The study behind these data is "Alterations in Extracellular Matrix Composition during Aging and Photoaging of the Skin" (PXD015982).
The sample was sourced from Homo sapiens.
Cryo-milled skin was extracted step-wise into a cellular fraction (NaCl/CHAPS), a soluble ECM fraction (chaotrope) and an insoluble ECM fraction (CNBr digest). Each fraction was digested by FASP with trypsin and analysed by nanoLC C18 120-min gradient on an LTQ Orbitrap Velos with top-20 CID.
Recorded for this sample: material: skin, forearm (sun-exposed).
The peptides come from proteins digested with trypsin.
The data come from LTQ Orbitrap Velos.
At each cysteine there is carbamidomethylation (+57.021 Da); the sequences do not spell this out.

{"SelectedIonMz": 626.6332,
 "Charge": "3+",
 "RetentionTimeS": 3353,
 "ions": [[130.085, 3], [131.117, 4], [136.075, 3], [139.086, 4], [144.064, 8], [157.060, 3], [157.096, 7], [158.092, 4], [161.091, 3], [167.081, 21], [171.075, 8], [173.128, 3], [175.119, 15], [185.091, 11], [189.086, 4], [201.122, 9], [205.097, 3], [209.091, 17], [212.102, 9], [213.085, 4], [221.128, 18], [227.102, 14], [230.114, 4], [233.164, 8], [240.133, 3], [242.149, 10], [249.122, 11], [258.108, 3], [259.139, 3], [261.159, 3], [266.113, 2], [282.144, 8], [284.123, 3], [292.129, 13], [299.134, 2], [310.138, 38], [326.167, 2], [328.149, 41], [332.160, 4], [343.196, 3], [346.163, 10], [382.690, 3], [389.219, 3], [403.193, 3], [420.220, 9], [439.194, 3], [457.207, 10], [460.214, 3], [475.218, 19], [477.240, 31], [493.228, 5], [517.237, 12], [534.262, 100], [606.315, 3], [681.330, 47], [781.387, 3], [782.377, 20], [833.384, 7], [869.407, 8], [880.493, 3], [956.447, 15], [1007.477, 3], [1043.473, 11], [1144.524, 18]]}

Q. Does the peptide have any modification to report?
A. Yes, list acetylation on the N-terminus.

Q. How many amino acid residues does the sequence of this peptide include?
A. The peptide has 18 residues.

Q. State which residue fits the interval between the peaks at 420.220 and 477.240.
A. The peaks are 57.020 apart, matching glycine (G) with residue mass 57.021.

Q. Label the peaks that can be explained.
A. 175.119 [y1 +R], 420.220 [y4 +GST], 477.240 [y5 +G], 534.262 [y6 +G], 681.330 [y7 +F], 782.377 [y8 +T], 869.407 [y9 +S], 956.447 [y10 +S], 1043.473 [y11 +S], 1144.524 [y12 +T], 144.064 [b1 +(+42.01)-T], 346.163 [b3 +TT], 493.228 [b4 +F], 606.315 [b5 +L], 158.092 [y1-NH3], 259.139 [y2-NH3], 403.193 [y4-NH3], 460.214 [y5-NH3], 517.237 [y6-NH3], 332.160 [y7-H2O(2+)], 382.690 [y8-H2O(2+)], 227.102 [b2-H2O], 328.149 [b3-H2O], 475.218 [b4-H2O], 161.091 [internal TS-CO], 171.075 [internal TS-H2O], 189.086 [internal TS], 205.097 [internal FG], 212.102 [internal QT-H2O], 221.128 [internal TF-CO], 230.114 [internal QT], 233.164 [internal FL-CO], 242.149 [internal LQ], 249.122 [internal TF], 261.159 [internal FL], 343.196 [internal LQT], 389.219 [internal FLQ]

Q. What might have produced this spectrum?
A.
  (+42.01)-TTTFLQTSSSTFGGGSTR, 99%

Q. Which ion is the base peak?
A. That peak, m/z 534.262, is y6: the last 6 residues (GGGSTR), charge 1+.

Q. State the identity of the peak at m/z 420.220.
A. That's y4 at m/z 420.220, in other words the last 4 residues (GSTR), charge 1+.

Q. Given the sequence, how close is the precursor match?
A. The calculated m/z comes out at 626.6340, for an error of -1.3 ppm.